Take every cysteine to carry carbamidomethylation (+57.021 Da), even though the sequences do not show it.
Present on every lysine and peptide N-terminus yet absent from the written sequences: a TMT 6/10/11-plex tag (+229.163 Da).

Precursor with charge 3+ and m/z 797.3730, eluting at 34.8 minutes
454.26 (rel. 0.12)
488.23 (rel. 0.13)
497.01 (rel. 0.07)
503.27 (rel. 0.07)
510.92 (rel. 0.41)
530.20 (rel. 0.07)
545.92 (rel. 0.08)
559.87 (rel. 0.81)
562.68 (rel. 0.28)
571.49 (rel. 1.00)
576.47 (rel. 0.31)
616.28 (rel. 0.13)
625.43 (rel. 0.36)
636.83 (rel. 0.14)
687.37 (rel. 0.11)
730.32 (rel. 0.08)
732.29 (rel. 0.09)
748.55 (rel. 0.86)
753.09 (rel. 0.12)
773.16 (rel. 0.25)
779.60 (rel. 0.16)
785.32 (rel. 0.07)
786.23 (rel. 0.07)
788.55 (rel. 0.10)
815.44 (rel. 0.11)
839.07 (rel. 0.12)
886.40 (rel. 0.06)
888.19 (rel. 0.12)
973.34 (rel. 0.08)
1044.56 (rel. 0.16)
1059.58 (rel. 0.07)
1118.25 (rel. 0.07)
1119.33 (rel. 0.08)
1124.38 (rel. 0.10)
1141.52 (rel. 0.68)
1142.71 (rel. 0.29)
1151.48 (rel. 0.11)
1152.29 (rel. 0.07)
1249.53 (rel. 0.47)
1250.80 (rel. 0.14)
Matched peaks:
m/z 488.23: y4
m/z 616.28: y5
m/z 687.37: y6
m/z 815.44: y7
m/z 886.40: y8
m/z 973.34: y9
m/z 1141.52: y11
m/z 571.49: y11^2
m/z 636.83: y12^2
m/z 530.20: b3
m/z 503.27: b7^2
m/z 559.87: b8^2
m/z 1249.53: b9
m/z 753.09: b12^2
m/z 788.55: b13^2
m/z 888.19: b15^2
m/z 1151.48: b9-H3PO4
m/z 779.60: b13-H2O^2
m/z 839.07: b15-H3PO4^2
m/z 1059.58: b19-H3PO4^2
m/z 1044.56: y10 or b18^2
m/z 1142.71: y11 isotope
m/z 1152.29: b9-H3PO4 isotope
Proposed peptide: ADNPS(+79.97)PNLMPASAQAQNAQR
Confidence: almost certain, 99%
Could also be: none close
Mods: phosphorylation on S5
Calculated mass: 2389.1049 Da
Precursor error: -3.2 ppm
Intensity explained: 60%
Backbone bonds with an ion: 10 of 19
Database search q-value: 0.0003
Protein match: Mastermind-like protein 1 (MAML1, Q92585)
Species: Homo sapiens
Precursor neutral mass: 2389.097 Da
Order not fixed by the main ion series: A1-N3, P4-N7, P10-A11, N17-R20

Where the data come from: organism=Homo sapiens. Sample conditions: strain: HEK293T; material: cells; extract: phosphopeptide enrichment (Fe-NTA); fraction: 4. The enzyme used for digestion was trypsin. For these measurements the instrument was Orbitrap Fusion Lumos and fragmentation was done by CID. MS2 resolution: low (0.5 m/z tolerance).